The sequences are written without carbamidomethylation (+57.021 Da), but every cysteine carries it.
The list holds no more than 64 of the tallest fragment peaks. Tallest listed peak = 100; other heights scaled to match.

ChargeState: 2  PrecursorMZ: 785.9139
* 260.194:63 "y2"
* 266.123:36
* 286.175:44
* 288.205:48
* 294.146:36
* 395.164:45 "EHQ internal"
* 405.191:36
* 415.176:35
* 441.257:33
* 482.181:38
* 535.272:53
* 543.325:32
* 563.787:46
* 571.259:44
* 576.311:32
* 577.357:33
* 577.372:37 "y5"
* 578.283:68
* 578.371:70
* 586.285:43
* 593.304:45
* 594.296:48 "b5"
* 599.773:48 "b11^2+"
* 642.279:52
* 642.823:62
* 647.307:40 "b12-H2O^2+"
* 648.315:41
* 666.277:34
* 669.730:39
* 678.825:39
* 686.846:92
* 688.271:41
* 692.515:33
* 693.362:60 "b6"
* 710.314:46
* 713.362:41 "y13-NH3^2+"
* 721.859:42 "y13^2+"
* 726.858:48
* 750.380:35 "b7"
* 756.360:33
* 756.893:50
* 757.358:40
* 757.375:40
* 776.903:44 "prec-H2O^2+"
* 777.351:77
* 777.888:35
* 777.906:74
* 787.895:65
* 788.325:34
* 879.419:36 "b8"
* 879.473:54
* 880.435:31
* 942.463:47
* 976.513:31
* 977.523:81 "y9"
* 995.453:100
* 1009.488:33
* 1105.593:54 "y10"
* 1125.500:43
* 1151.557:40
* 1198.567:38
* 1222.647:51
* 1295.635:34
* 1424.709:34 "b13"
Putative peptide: KAEHQVGEDGFLLK 99%
Modified residues: none
Share of listed intensity explained: 24%
Backbone bonds with an ion: 10 of 13
Measured neutral mass: 1569.813 Da
Order not fixed by the main ion series: A2-H4, G10-F11

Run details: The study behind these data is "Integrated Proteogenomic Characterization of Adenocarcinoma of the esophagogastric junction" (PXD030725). Taxonomy: Homo sapiens. Conditions of this sample: material: esophagogastric junction tissue. Protease used: trypsin. Spectrometer: autoflex.